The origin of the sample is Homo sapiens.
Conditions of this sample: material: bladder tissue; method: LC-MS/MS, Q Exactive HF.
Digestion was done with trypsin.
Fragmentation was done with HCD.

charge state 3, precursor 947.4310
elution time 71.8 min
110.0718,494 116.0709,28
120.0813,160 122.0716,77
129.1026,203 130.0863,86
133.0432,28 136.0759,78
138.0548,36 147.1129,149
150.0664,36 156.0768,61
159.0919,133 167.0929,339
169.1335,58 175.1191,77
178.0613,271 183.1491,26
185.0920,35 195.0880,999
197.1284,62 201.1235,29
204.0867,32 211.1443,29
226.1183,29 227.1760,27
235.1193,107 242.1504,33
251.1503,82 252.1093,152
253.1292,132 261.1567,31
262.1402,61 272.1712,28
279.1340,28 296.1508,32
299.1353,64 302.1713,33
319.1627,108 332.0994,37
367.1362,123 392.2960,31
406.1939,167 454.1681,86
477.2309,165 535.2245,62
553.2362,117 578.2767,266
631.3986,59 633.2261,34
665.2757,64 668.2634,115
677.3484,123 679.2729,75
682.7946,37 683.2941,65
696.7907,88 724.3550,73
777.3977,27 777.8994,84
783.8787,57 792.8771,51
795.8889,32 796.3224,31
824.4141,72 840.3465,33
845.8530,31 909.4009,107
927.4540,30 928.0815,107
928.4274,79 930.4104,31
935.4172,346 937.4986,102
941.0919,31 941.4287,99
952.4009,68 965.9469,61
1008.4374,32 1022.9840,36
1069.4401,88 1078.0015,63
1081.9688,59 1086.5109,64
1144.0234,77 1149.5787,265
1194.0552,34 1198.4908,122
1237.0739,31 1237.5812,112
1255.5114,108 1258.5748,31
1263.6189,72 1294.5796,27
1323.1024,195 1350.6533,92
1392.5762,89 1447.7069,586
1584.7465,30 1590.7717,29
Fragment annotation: 110.0718 is imm(H), 120.0813 is imm(F), 129.1026 is y1-H2O, 130.0863 is y1-NH3, 133.0432 is imm(C(cam)), 147.1129 is y1, 159.0919 is imm(W), 167.0929 is a2, 185.0920 is int. PS, 195.0880 is b2, 201.1235 is int. VT, 235.1193 is int. HP, 242.1504 is int. QL, 252.1093 is b3, 262.1402 is y2, 299.1353 is int. PSN, 319.1627 is y3, 367.1362 is b4, 406.1939 is y4, 454.1681 is b5, 477.2309 is y5, 535.2245 is b10^2+, 553.2362 is b6, 578.2767 is y6, 668.2634 is b7, 677.3484 is y7, 696.7907 is b12^2+, 724.3550 is y14^2+, 783.8787 is y15-H2O^2+, 792.8771 is y15^2+, 796.3224 is b8, 824.4141 is y8, 845.8530 is b15^2+, 909.4009 is b9, 937.4986 is y9, 941.0919 is precursor-H2O^3+, 941.4287 is precursor-NH3^3+, 965.9469 is y17^2+, 1008.4374 is b18^2+, 1069.4401 is b10, 1078.0015 is y19-NH3^2+, 1081.9688 is b19^2+, 1086.5109 is y19^2+, 1144.0234 is y20^2+, 1149.5787 is y11, 1237.0739 is y22^2+, 1237.5812 is y22^2+ isotope, 1255.5114 is b11, 1263.6189 is y12, 1294.5796 is y23^2+, 1323.1024 is y24^2+, 1350.6533 is y13, 1392.5762 is b12, 1447.7069 is y14
Suggested sequence: GHGDSVDQLC[+57.0215]WHPSNPDLFVTASGDK isolated at M+1 (0.90)
Modifications: carbamidomethylation on C10; Molecular formula: C122H179N35O42S; Backbone bonds with an ion: 23 of 25; Measured neutral mass: 2839.271 Da (M+1 peak); Stretches of unproven order: G1-H2, P16-D17